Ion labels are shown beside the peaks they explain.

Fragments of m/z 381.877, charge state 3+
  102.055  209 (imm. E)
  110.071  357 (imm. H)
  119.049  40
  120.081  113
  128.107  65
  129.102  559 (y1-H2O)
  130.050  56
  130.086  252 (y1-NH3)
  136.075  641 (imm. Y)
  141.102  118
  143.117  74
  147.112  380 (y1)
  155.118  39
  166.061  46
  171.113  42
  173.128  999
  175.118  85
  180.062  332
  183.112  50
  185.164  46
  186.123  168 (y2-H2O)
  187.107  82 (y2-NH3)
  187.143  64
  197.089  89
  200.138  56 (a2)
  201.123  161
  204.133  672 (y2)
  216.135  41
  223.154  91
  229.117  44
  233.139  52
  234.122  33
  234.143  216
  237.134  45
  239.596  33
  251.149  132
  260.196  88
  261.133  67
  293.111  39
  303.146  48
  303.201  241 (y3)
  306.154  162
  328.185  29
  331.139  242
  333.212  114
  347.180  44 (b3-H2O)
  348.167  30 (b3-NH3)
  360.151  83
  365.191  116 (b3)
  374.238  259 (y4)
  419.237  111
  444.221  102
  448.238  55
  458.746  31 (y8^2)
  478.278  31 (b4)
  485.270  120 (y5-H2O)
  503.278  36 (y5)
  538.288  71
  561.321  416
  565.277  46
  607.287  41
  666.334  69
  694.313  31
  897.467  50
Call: NIHIYEAVGK - 99%
Modified residues: none
Intensity explained: 46%
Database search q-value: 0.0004
Protein: Acetyl-CoA carboxylase (DASC09_011690, A0AAV5QGQ6)
Neutral mass: 1142.609 Da

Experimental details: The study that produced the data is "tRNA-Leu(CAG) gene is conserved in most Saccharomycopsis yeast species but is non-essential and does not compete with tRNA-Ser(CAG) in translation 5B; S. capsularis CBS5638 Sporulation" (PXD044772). The sample under study is from Saccharomycopsis capsularis. Cells from sporulation plates (YM agar, 25°C, 24 days) lysed and digested with LysC/trypsin using the Preomics iST kit, with or without iST column fractionation; C18 nanoLC (60 or 180 min) on Q Exactive, data-dependent top-12 HCD. Conditions of this sample: strain: CBS5638; material: cells; treatment: sporulation; time: 24 days; medium: YM agar. Proteins were subjected to digestion with trypsin. Acquisition instrument: Q Exactive. Multiply charged fragments may be listed at their singly charged m/z, since the data were charge-deconvoluted.